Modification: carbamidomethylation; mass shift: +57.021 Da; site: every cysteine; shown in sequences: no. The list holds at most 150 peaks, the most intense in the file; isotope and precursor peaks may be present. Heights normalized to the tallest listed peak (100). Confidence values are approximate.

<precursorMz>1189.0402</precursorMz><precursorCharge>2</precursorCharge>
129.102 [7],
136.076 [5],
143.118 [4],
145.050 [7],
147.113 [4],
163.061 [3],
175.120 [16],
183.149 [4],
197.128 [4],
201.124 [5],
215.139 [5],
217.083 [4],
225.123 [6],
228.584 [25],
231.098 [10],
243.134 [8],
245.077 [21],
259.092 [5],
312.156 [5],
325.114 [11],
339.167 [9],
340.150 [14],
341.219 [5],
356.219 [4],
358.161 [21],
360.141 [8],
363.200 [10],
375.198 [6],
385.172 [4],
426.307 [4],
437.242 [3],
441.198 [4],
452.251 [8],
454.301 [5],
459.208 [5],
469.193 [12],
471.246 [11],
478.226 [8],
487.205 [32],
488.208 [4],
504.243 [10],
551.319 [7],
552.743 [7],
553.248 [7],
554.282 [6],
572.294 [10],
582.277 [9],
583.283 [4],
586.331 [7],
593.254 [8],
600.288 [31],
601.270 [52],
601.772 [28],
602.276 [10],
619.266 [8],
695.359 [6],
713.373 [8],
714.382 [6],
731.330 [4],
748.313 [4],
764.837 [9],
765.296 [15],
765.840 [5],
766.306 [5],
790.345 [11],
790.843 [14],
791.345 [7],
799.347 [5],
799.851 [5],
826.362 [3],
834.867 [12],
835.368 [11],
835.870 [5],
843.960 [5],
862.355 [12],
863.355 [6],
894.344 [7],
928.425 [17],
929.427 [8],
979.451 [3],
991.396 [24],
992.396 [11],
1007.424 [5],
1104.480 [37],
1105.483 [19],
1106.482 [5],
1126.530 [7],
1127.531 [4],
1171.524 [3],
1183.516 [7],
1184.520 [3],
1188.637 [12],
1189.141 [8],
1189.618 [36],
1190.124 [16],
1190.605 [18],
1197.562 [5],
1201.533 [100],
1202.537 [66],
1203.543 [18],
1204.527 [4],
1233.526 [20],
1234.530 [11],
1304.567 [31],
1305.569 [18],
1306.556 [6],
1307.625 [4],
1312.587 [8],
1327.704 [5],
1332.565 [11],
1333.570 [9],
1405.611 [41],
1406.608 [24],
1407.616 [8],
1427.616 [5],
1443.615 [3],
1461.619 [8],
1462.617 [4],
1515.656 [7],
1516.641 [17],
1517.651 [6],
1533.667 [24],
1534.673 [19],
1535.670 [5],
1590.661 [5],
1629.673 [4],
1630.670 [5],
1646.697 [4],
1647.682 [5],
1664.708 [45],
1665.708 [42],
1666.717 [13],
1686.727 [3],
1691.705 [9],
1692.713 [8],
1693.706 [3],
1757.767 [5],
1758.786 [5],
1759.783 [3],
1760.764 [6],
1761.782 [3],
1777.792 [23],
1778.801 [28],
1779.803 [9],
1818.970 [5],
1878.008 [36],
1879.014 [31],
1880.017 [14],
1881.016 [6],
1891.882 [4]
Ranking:
#1 ELDEIIMQTAEIENEDEAER | 0.99
Mass error: +0.8 ppm
From protein: Progesterone-induced-blocking factor 1 (PIBF1, Q8WXW3)
Location: 536-555
Species: Homo sapiens
Precursor neutral mass: 2376.066 Da
Residues whose order the peaks leave open: E1-L2, A18-E19
Fragment assignments:
- y1, 175.120
- a2, 215.139
- int. DE-CO, 217.083
- b2-H2O, 225.123
- b2, 243.134
- int. DE, 245.077
- b3-H2O, 340.150
- int. EII, 356.219
- b3, 358.161
- y3, 375.198
- a4, 459.208
- b4-H2O, 469.193
- int. LDEI, 471.246
- b4, 487.205
- b4 M+1, 488.208
- y4, 504.243
- a5, 572.294
- b5-H2O, 582.277
- b5-H2O M+1, 583.283
- b5, 600.288
- y5, 619.266
- b6-H2O, 695.359
- b6, 713.373
- b6 M+1, 714.382
- y6, 748.313
- y7, 862.355
- y7 M+1, 863.355
- y8, 991.396
- y8 M+1, 992.396
- y9, 1104.480
- y9 M+1, 1105.483
- y9 M+2, 1106.482
- y10, 1233.526
- y10 M+1, 1234.530
- y11, 1304.567
- y11 M+1, 1305.569
- y12, 1405.611
- y12 M+1, 1406.608
- y12 M+2, 1407.616
- y13-H2O, 1515.656
- y13-NH3, 1516.641
- y13-NH3 M+1, 1517.651
- y13, 1533.667
- y13 M+1, 1534.673
- y13 M+2, 1535.670
- y14-H2O, 1646.697
- y14-NH3, 1647.682
- y14, 1664.708
- y14 M+1, 1665.708
- y14 M+2, 1666.717
- y15-NH3, 1760.764
- y15-NH3 M+1, 1761.782
- y15, 1777.792
- y15 M+1, 1778.801
- y15 M+2, 1779.803

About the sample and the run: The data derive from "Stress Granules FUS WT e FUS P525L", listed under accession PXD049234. Organism: Homo sapiens. Sample conditions: material: stress granule immunoprecipitate; genotype: FUS wild type; treatment: anti-GFP pull-down (GFP-G3BP1); stress: sodium arsenite 0.5 mM. The protein sample was treated with trypsin for digestion. Spectra from Orbitrap Exploris 480, fragmentation method HCD.